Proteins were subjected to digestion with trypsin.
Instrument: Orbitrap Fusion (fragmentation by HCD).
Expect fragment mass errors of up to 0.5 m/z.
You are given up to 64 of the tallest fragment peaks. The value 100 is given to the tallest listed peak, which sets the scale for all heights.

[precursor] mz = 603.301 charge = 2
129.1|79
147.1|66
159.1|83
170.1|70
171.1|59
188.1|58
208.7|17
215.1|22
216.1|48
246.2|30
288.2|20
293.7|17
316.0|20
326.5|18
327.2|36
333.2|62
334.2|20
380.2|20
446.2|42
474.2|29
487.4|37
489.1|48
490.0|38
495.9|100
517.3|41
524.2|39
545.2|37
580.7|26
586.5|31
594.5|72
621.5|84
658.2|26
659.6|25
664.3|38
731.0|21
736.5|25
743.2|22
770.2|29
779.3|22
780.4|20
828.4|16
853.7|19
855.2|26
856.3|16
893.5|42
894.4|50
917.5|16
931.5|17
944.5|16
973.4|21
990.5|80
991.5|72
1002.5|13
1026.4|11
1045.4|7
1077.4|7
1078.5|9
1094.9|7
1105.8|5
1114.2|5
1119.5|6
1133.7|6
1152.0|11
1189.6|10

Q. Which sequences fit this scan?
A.
#1 QSPNDFALWK, probability 99%

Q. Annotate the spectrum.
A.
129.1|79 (y1-H2O)
147.1|66 (y1)
159.1|83 (immonium W)
170.1|70 (none)
171.1|59 (none)
188.1|58 (a2)
208.7|17 (none)
215.1|22 (none)
216.1|48 (b2)
246.2|30 (none)
288.2|20 (none)
293.7|17 (none)
316.0|20 (none)
326.5|18 (none)
327.2|36 (none)
333.2|62 (y2)
334.2|20 (none)
380.2|20 (none)
446.2|42 (y3)
474.2|29 (none)
487.4|37 (none)
489.1|48 (none)
490.0|38 (none)
495.9|100 (y8 2+)
517.3|41 (y4)
524.2|39 (b5-H2O)
545.2|37 (none)
580.7|26 (none)
586.5|31 (none)
594.5|72 (parent-H2O 2+)
621.5|84 (none)
658.2|26 (none)
659.6|25 (none)
664.3|38 (y5)
731.0|21 (none)
736.5|25 (none)
743.2|22 (b7-NH3)
770.2|29 (none)
779.3|22 (y6)
780.4|20 (none)
828.4|16 (none)
853.7|19 (none)
855.2|26 (none)
856.3|16 (none)
893.5|42 (y7)
894.4|50 (none)
917.5|16 (none)
931.5|17 (none)
944.5|16 (none)
973.4|21 (y8-NH3)
990.5|80 (y8)
991.5|72 (none)
1002.5|13 (none)
1026.4|11 (none)
1045.4|7 (none)
1077.4|7 (y9)
1078.5|9 (none)
1094.9|7 (none)
1105.8|5 (none)
1114.2|5 (none)
1119.5|6 (none)
1133.7|6 (none)
1152.0|11 (none)
1189.6|10 (none)

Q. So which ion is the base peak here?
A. The ion y8 2+ accounts for m/z 495.9: the last 8 residues (PNDFALWK), charge 2+.